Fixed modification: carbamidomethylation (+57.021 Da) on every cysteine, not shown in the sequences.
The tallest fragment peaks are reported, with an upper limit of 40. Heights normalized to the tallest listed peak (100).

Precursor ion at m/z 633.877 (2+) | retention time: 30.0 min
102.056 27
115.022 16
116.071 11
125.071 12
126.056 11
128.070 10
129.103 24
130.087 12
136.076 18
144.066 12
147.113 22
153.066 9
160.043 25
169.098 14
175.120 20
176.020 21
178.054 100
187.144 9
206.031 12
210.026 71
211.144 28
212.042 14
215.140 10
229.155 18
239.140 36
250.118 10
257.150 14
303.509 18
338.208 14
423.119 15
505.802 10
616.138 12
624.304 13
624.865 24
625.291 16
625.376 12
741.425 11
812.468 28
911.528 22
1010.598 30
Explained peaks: 147.11 y1 +K; 741.43 y6; 812.47 y7 +A; 911.53 y8 +V; 1010.60 y9 +V; 505.80 y9++; 144.07 b1 +[+42.0106]-T; 257.15 b2 +I; 129.10 y1-H2O; 130.09 y1-NH3; 239.14 b2-H2O; 338.21 b3-H2O; 116.07 a1; 229.16 a2; 624.87 prec-H2O++; 102.06 Imm-E
Proposed peptides:
- [+42.0106]-TIVVAVETHKK	likely
Precursor neutral mass: 1265.739 Da

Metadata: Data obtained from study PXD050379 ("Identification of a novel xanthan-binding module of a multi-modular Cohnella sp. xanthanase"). The sample material stems from Cohnella sp. Sample details: strain: 56 VKM B-36720; genome: JAZDQE000000000; material: culture supernatant (secretome); extract: in-gel tryptic digest. For digestion, trypsin was used. Measured on Q Exactive HF (HCD).